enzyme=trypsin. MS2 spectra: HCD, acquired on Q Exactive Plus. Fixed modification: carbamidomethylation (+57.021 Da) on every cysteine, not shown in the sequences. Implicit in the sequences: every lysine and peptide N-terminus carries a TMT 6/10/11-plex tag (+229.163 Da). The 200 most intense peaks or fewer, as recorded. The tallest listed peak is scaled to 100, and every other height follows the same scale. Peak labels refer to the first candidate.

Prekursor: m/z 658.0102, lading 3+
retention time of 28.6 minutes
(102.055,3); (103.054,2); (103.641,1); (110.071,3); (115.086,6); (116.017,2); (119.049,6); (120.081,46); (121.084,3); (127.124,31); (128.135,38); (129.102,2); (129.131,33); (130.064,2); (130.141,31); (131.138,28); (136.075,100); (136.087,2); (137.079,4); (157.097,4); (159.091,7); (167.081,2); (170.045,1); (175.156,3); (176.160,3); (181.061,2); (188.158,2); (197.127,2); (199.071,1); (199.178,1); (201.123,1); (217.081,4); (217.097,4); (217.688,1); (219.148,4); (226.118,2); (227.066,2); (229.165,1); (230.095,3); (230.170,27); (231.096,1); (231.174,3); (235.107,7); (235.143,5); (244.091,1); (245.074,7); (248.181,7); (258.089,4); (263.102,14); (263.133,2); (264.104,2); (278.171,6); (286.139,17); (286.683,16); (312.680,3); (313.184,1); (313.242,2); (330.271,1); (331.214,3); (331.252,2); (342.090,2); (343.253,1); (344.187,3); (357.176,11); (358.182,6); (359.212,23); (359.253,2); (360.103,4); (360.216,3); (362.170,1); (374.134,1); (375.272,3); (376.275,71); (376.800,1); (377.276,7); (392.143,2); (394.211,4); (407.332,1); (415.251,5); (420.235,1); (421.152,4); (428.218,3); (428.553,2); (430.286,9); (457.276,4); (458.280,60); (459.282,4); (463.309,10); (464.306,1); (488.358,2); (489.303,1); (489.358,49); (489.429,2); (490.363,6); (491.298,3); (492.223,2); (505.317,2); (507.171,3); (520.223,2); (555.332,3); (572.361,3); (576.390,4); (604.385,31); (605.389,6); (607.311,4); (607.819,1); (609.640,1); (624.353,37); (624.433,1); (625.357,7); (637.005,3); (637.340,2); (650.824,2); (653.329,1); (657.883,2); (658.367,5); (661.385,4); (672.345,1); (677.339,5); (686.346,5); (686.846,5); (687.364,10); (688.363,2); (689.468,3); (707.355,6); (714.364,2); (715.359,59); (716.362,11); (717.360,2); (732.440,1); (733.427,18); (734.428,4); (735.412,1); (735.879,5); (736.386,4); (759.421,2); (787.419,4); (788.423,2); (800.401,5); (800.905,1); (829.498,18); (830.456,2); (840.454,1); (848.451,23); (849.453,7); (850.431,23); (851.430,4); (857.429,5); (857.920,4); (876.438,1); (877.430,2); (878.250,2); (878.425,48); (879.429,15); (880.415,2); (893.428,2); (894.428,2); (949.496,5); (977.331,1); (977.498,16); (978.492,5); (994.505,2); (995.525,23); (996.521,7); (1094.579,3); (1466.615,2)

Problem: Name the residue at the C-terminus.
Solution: Lysine (K).

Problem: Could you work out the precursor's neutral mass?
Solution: In daltons, 1971.009, from (m/z − 1.00728) × 3.

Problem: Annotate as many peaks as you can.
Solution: y1 = 376.28 | y2 = 489.36 | y3 = 604.39 | y4 = 733.43 | y5 = 848.45 | y6 = 995.53 | b1 = 359.21 | b2 = 458.28 | b3 = 555.33 | b4 = 715.36 | b5 = 878.43 | b6 = 977.50 | a1 = 331.21 | a2 = 430.29 | a4 = 687.36 | a5 = 850.43 | a6 = 949.50 | internal VP = 197.13 | internal DE-CO = 217.08 | internal DE-H2O = 227.07 | internal PC-CO = 230.10 | internal FD-CO = 235.11 | internal DE = 245.07 | internal PC = 258.09 | internal FD = 263.10 | internal DED-H2O = 342.09 | internal DED = 360.10 | internal VFD = 362.17 | internal FDE-H2O = 374.13 | internal FDE = 392.14 | internal PCY = 421.15 | internal FDED = 507.17 | internal VPCY = 520.22 | immonium E = 102.06 | immonium F = 120.08 | immonium Y = 136.08 | cleaved tag = 230.17 | reporter ion = 127.12 | reporter ion = 128.14 | reporter ion = 129.13 | reporter ion = 130.14 | reporter ion = 131.14 | immonium F M+1 = 121.08 | immonium Y M+1 = 137.08 | cleaved tag M+1 = 231.17 | internal FD M+1 = 264.10 | b1 M+1 = 360.22 | y1 M+1 = 377.28 | b2 M+1 = 459.28 | y2 M+1 = 490.36 | y3 M+1 = 605.39 | a4 M+1 = 688.36 | b4 M+1 = 716.36 | b4 M+2 = 717.36 | y4 M+1 = 734.43 | y5 M+1 = 849.45 | a5 M+1 = 851.43 | b5 M+1 = 879.43 | y6 M+1 = 996.52

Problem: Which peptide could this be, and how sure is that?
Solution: EVPCYVFDEDLK
Probability correct: 0.99

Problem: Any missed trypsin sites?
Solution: None present.

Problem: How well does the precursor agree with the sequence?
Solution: Expected m/z 658.0094; deviation +1.1 ppm.

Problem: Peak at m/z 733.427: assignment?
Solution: Assignment for m/z 733.427: y4, i.e. the last 4 residues (EDLK), charge 1+.

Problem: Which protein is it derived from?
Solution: Insulin like growth factor 2 receptor (IGF2R, A0A8V0XQI9), residues 248 to 259; it is shared, with other genes numbering 1.